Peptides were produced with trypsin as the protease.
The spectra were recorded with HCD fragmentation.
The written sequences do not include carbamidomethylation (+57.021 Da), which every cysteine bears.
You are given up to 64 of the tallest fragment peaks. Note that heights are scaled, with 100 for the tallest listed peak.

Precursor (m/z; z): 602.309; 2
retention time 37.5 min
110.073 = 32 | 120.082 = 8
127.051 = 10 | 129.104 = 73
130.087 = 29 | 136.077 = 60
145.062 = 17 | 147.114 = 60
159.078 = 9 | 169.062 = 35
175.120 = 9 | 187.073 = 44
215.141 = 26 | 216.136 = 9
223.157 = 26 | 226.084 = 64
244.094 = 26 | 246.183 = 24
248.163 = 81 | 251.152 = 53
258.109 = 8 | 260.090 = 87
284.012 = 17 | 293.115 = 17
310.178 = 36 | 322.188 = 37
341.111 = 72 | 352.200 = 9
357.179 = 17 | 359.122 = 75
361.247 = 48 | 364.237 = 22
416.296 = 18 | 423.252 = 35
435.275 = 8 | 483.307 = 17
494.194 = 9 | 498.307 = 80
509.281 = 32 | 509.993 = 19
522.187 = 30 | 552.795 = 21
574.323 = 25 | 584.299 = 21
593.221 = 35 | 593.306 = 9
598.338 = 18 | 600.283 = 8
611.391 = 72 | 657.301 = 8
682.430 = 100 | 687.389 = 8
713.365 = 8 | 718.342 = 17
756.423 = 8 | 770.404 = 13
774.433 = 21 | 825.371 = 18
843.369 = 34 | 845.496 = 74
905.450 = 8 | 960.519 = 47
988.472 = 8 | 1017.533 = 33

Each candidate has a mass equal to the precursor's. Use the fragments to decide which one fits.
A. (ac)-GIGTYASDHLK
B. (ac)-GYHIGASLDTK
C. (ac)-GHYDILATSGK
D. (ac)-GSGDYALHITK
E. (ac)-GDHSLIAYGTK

Answer: D
b and y ions that find a matching peak: 2 for A, 3 for B, 2 for C, 16 for D and 3 for E.

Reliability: almost certain
Ion assignments: 682.430 (y6), 260.090 (internal-SGD), 248.163 (y2), 498.307 (y4), 359.122 (b4), 845.496 (y7), 129.104 (y1-H2O), 611.391 (y5), 341.111 (b4-H2O), 226.084 (b3-H2O), 136.077 (Y immonium), 147.114 (y1), 251.152 (internal-LH), 361.247 (y3), 960.519 (y8), 187.073 (b2), 322.188 (internal-ALH), 423.252 (y7^2), 593.221 (b6), 169.062 (b2-H2O), 843.369 (b8), 110.073 (H immonium), 522.187 (b5), 130.087 (y1-NH3), 244.094 (b3), 215.141 (internal-IT), 223.157 (internal-LH-CO), 364.237 (internal-LHI), 552.795 (y10^2), 145.062 (internal-SG), 127.051 (internal-SG-H2O), 159.078 (a2), 593.306 (precursor-H2O^2), 352.200 (internal-HIT), 494.194 (a5), 435.275 (internal-ALHI)